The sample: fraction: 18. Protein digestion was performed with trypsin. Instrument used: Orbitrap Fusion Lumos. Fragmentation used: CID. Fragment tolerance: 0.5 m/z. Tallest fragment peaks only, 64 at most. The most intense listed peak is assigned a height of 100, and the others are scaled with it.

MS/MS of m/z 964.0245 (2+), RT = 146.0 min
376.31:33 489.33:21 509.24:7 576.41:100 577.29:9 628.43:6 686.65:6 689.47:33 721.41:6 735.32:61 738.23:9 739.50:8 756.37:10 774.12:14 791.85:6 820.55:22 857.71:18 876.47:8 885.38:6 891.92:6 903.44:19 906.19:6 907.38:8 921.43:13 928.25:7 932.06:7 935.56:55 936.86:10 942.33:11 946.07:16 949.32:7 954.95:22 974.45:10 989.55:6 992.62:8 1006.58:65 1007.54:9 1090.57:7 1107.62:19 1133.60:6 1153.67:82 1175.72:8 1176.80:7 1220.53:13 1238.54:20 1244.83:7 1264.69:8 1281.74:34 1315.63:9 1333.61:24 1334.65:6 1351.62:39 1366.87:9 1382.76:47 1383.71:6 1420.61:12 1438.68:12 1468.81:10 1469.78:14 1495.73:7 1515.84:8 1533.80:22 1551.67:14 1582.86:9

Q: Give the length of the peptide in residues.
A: Peptide length = 16 residues.

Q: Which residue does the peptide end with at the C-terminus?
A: Lysine [K].

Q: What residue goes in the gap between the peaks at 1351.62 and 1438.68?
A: They sit 87.06 apart, and that matches serine (S) (residue mass 87.03).

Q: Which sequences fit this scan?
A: SGSLSLTQFADMISLK(tmt)
Reliability: firm

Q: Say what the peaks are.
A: 576.41 [y(3)], 1153.67 [y(8)], 1006.58 [y(7)], 935.56 [y(6)], 1382.76 [y(10)], 1351.62 [b(13)], 1281.74 [y(9)], 376.31 [y(1)], 689.47 [y(4)], 1333.61 [b(13)-H2O], 1533.80 [b(15)-H2O], 820.55 [y(5)], 954.95 [parent-H2O^2], 489.33 [y(2)], 1238.54 [b(12)], 903.44 [b(9)-H2O], 1107.62 [b(11)], 1551.67 [b(15)], 921.43 [b(9)], 1220.53 [b(12)-H2O], 1438.68 [b(14)], 1420.61 [b(14)-H2O], 756.37 [b(8)-H2O], 974.45 [b(10)-H2O], 1007.54 [y(7)+i], 1582.86 [y(12)], 577.29 [y(3)+i], 992.62 [b(10)], 1264.69 [y(9)-NH3], 739.50 [y(11)-H2O^2], 1090.57 [b(11)-NH3], 1495.73 [y(11)], 791.85 [y(12)^2], 1383.71 [y(10)+i], 628.43 [b(7)-H2O], 989.55 [y(7)-NH3], 891.92 [y(14)^2]

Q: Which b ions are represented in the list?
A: b9, b10, b11, b12, b13, b14 and b15.

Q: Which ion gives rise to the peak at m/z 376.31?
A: At m/z 376.31 the ion is y(1), which denotes the last residue (K), charge 1+.

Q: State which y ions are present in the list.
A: y1, y2, y3, y4, y5, y6, y7, y8, y9, y10, y11, y12 and y14.